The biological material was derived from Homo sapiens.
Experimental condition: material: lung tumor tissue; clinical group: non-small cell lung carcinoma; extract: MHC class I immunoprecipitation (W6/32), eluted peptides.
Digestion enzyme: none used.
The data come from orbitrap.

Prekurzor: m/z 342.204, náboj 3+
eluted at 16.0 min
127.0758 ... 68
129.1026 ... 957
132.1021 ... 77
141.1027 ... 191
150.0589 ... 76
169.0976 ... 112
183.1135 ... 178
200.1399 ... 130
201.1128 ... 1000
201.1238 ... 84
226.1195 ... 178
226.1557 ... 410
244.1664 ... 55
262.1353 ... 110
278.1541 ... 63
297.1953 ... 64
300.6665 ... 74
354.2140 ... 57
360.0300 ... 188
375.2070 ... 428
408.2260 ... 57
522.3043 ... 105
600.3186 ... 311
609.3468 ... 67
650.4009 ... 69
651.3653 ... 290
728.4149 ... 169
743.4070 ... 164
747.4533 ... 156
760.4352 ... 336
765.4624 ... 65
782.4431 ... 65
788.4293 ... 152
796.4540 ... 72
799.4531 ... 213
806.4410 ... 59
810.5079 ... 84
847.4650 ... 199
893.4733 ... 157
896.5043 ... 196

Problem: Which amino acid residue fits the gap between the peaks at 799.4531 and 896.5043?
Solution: Measured gap 97.0512 versus residue mass 97.0528: a match to proline (P).

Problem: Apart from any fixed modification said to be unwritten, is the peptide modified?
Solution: None.

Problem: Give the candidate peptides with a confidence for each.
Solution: KPAKPQPKM
How sure: very strong, 99%
Could also be: none

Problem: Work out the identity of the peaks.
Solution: y1 = 150.06 | b2 = 226.16 | y2 = 278.15 | b3 = 297.20 | y5^2+ = 300.67 | internal KPQ = 354.21 | y3 = 375.21 | internal PAKPQ = 522.30 | y5 = 600.32 | b6 = 650.40 | y6 = 728.41 | b7 = 747.45 | y7 = 799.45 | y8 = 896.50

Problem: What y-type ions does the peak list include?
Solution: y1, y2, y3, y5, y6, y7 and y8.

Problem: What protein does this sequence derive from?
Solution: YTH domain-containing family protein 1 (YTHDF1, Q9BYJ9), residues 240 to 248.